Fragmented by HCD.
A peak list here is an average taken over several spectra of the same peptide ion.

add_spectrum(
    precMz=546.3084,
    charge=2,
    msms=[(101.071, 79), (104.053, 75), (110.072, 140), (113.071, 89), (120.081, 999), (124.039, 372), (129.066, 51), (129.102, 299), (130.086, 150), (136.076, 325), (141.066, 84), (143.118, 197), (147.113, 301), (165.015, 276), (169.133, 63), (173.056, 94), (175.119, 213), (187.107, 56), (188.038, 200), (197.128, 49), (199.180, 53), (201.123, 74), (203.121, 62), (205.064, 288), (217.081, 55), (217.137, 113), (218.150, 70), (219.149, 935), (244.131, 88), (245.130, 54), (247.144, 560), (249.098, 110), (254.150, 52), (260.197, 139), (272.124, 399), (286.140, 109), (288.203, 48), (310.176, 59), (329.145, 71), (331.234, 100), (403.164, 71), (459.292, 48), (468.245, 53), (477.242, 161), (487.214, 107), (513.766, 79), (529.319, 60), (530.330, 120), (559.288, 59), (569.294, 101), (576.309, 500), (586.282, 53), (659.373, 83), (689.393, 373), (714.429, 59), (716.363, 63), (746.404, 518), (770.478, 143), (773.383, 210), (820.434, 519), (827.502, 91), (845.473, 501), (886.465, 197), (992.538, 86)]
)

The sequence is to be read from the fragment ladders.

The 2+ precursor ion, m/z 546.3084, has neutral mass 1090.602 Da.

Stepping through the y ions from the C-terminus, beginning from water plus a proton (19.018):
y1 147.113: +128.095 = K
y2 260.197: +113.084 = L/I
y3 331.234: +71.037 = A
y4 459.292: +128.058 = Q
y5 530.330: +71.038 = A
y6 659.373: +129.043 = E
y7 746.404: +87.031 = S
y8 845.473: +99.069 = V
y9 992.538: +147.065 = F
Delta mass, final y ion to intact peptide (MH+): 99.07 = V

Sequence matched: VFVSEAQAIK (theoretical mass 1090.602 Da). The ladders do not distinguish L from I.

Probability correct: 0.99
Peaks accounted for:
imm(Q)	101.071
imm(F)	120.081
y1-H2O	129.102
y1-NH3	130.086
y1	147.113
a2	219.149
b2	247.144
y2	260.197
int EAQ	329.145
y3	331.234
y4	459.292
y5	530.330
y6	659.373
y7	746.404
y8	845.473
y9	992.538